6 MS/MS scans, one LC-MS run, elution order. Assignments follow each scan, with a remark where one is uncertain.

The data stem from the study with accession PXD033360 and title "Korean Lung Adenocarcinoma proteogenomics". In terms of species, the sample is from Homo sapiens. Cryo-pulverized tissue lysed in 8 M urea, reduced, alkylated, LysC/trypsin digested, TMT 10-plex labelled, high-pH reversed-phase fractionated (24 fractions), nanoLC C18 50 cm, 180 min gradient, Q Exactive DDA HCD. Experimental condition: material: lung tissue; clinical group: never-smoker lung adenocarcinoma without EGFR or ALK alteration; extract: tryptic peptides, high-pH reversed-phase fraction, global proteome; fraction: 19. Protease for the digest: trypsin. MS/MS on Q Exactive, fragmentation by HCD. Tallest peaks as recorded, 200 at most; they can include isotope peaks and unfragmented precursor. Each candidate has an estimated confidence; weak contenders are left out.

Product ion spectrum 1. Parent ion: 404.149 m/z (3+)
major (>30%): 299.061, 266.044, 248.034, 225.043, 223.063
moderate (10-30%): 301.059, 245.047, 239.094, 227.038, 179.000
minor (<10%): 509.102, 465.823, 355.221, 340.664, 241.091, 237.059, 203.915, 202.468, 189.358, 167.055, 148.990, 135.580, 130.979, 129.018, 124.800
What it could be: unassigned

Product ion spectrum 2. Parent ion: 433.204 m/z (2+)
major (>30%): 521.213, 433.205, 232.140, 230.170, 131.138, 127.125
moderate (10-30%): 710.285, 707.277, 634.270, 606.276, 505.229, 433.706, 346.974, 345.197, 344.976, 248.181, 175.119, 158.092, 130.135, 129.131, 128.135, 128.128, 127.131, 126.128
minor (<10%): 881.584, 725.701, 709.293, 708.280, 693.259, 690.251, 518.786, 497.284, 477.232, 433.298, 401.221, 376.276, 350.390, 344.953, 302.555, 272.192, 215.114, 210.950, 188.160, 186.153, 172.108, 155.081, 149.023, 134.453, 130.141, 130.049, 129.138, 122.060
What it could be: unknown

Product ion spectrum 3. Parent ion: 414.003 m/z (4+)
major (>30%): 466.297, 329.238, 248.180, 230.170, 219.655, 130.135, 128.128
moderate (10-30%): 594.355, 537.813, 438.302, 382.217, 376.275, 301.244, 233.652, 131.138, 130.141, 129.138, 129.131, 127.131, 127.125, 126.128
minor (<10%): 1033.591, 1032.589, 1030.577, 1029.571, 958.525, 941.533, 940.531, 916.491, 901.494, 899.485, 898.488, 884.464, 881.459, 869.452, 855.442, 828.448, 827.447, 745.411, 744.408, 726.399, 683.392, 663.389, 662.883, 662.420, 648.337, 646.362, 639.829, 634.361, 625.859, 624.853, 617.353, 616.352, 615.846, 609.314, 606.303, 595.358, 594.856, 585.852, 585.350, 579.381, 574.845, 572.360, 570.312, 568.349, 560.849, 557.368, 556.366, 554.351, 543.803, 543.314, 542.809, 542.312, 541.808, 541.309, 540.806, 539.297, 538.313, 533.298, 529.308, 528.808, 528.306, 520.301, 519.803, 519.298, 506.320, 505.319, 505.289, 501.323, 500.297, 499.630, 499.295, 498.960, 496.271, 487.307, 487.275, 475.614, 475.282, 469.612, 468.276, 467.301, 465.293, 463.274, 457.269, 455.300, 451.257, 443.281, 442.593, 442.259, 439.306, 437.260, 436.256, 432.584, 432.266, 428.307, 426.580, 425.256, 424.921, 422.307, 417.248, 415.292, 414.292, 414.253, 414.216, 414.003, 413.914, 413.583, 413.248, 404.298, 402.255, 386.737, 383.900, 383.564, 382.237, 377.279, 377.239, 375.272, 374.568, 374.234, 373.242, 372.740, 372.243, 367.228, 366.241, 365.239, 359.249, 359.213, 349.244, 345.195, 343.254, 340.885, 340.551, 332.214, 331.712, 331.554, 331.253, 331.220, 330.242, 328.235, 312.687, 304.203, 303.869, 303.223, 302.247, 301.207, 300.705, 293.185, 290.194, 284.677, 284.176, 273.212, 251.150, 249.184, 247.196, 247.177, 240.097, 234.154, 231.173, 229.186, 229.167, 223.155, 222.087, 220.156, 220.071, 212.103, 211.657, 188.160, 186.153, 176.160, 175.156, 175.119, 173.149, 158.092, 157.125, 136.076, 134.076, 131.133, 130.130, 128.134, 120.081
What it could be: {"[+229.1629]-VHLVGQGAFRALR": "65%"}
Marked peaks: 175.119 = y1, 331.712 = y5 2+, 367.228 = y6 2+, 537.813 = y10 2+, 594.355 = y11 2+, 662.883 = y12 2+, 442.259 = y12 3+, 329.238 = b1, 466.297 = b2, 233.652 = b2 2+, 579.381 = b3, 290.194 = b3 2+, 432.266 = b6 2+, 158.092 = y1-NH3, 901.494 = y8-NH3, 451.257 = y8-NH3 2+, 958.525 = y9-NH3, 301.244 = a1, 438.302 = a2, 414.003 = p 4+, 120.081 = imm. F, 230.170 = intact tag, 126.128 = tag reporter, 127.125 = tag reporter, 127.131 = tag reporter, 128.128 = tag reporter, 128.134 = tag reporter, 129.131 = tag reporter, 129.138 = tag reporter, 130.130 = tag reporter, 130.135 = tag reporter, 130.141 = tag reporter, 131.133 = tag reporter, 131.138 = tag reporter, 231.173 = intact tag isotope, 234.154 = b2 2+ isotope, 302.247 = a1 isotope, 330.242 = b1 isotope, 332.214 = y5 2+ isotope, 414.253 = p 4+ isotope, 439.306 = a2 isotope, 442.593 = y12 3+ isotope, 467.301 = b2 isotope, 538.313 = y10 2+ isotope, 594.856 = y11 2+ isotope, 595.358 = y11 2+ 2nd isotope, 663.389 = y12 2+ isotope

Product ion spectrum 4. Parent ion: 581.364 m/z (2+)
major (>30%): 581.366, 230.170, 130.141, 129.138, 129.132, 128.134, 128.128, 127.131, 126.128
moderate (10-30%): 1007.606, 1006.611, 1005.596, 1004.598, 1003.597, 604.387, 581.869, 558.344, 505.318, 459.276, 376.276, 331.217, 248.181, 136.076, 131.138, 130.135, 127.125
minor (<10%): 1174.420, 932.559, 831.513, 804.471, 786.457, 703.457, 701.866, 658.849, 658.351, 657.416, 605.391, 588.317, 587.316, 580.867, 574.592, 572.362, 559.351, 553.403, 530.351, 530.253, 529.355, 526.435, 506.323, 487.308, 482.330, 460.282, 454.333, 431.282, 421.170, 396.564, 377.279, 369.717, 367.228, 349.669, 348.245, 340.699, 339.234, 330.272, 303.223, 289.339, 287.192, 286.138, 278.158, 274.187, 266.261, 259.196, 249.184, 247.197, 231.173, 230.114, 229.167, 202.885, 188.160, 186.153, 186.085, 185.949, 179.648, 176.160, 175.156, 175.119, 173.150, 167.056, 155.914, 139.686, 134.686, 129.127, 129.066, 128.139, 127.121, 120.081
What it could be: {"[+229.1629]-TAGVVEK[+229.1629]": "70%"}
Marked peaks: 376.276 = y1, 505.318 = y2, 604.387 = y3, 703.457 = y4, 831.513 = y6, 331.217 = b1, 459.276 = b3, 558.344 = b4, 657.416 = b5, 786.457 = b6, 487.308 = y2-H2O, 303.223 = a1, 431.282 = a3, 530.351 = a4, 572.362 = p-H2O 2+, 581.366 = p 2+, 230.170 = intact tag, 126.128 = tag reporter, 127.121 = tag reporter, 127.125 = tag reporter, 127.131 = tag reporter, 128.128 = tag reporter, 128.134 = tag reporter, 128.139 = tag reporter, 129.127 = tag reporter, 129.132 = tag reporter, 129.138 = tag reporter, 130.135 = tag reporter, 130.141 = tag reporter, 131.138 = tag reporter, 231.173 = intact tag isotope, 377.279 = y1 isotope, 460.282 = b3 isotope, 506.323 = y2 isotope, 559.351 = b4 isotope, 581.869 = p 2+ isotope, 605.391 = y3 isotope

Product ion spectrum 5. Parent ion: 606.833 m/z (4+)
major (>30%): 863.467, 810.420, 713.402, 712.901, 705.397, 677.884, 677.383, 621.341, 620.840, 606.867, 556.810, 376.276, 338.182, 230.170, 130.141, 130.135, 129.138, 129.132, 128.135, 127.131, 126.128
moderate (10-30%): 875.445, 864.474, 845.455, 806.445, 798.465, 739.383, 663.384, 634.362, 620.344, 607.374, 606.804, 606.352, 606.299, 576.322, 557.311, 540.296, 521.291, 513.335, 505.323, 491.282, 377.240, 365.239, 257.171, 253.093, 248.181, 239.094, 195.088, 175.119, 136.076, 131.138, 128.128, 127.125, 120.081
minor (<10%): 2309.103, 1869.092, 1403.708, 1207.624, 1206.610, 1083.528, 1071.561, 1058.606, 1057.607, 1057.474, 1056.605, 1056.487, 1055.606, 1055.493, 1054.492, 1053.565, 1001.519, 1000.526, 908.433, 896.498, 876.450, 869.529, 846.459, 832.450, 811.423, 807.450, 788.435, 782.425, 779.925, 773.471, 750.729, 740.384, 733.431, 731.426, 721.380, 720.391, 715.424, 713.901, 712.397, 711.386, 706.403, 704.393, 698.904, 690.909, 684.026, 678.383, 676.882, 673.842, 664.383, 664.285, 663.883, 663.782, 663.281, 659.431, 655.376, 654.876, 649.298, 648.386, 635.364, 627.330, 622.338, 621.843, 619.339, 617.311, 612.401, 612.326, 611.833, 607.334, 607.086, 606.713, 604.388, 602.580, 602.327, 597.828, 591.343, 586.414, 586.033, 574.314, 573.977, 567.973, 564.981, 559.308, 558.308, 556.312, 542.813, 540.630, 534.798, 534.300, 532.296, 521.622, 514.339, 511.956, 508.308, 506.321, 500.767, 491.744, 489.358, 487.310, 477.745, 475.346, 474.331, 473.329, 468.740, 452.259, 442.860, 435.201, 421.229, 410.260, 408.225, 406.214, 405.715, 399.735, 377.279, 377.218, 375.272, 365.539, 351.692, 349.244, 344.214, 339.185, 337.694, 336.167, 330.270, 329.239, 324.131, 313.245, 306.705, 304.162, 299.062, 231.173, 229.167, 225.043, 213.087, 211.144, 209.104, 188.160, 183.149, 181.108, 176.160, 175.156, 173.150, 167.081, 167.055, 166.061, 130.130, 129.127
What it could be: not identified

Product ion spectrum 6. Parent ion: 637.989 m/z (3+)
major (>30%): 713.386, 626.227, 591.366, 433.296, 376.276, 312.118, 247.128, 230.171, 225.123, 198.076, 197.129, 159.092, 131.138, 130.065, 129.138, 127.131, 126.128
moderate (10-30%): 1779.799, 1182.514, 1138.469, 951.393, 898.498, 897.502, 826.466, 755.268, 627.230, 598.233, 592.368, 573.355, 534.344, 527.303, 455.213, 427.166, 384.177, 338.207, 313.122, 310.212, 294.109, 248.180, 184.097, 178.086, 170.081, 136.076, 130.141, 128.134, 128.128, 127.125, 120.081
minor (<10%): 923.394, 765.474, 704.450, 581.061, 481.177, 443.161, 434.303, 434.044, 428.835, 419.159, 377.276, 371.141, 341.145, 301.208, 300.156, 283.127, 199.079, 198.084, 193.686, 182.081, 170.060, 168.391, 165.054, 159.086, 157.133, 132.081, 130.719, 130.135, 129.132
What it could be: none found